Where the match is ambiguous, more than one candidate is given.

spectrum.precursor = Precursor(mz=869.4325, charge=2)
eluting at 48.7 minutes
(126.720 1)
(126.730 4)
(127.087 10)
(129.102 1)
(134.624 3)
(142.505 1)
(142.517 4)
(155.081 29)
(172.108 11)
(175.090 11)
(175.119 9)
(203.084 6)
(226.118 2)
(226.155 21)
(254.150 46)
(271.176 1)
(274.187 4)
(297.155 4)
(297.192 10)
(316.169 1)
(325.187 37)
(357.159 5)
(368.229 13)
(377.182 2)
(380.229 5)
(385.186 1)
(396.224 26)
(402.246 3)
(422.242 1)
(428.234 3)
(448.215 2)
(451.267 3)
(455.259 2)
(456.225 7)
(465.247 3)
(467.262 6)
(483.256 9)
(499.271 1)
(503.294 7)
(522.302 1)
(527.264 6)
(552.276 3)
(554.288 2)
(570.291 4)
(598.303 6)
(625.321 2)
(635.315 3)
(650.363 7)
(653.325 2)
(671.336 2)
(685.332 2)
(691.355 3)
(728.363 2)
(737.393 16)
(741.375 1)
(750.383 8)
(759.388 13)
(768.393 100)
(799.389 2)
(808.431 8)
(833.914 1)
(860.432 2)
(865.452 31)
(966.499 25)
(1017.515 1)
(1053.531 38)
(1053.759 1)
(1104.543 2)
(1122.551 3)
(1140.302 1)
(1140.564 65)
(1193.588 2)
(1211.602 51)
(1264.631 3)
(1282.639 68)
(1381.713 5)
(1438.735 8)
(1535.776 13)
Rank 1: AMPGVAASSTGASFTQVR
Est. probability: 99%
PTMs: none | Molecular formula: C73H120N22O25S | Monoisotopic mass: 1736.8516 Da | Share of listed intensity explained: 83% | Organism: Paracoccus denitrificans
Annotation: 127.087 int PG-CO, 155.081 int PG, 175.090 a2, 175.119 y1, 203.084 b2, 254.150 int PGV, 274.187 y2, 325.187 int PGVA, 357.159 b4, 377.182 int FTQ, 396.224 int PGVAA, 402.246 y3, 428.234 a5, 456.225 b5, 483.256 int PGVAAS, 499.271 a6, 503.294 y4, 527.264 b6, 598.303 b7, 650.363 y5, 685.332 b8, 691.355 y14++, 737.393 y6, 759.388 y16-H2O++, 768.393 y16++, 808.431 y7, 833.914 y17++, 860.432 prec-H2O++, 865.452 y8, 966.499 y9, 1053.531 y10, 1122.551 y11-H2O, 1140.564 y11, 1193.588 y12-H2O, 1211.602 y12, 1264.631 y13-H2O, 1282.639 y13, 1381.713 y14, 1438.735 y15, 1535.776 y16

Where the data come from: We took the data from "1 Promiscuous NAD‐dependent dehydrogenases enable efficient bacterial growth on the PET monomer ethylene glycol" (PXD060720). Species sampled: Paracoccus denitrificans SD1. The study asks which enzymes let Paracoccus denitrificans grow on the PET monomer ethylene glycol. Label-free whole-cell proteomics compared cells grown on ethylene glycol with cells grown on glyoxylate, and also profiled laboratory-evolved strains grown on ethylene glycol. Proteins were digested with trypsin. The mass spectrometer used was Orbitrap Exploris 480, with HCD as the fragmentation method.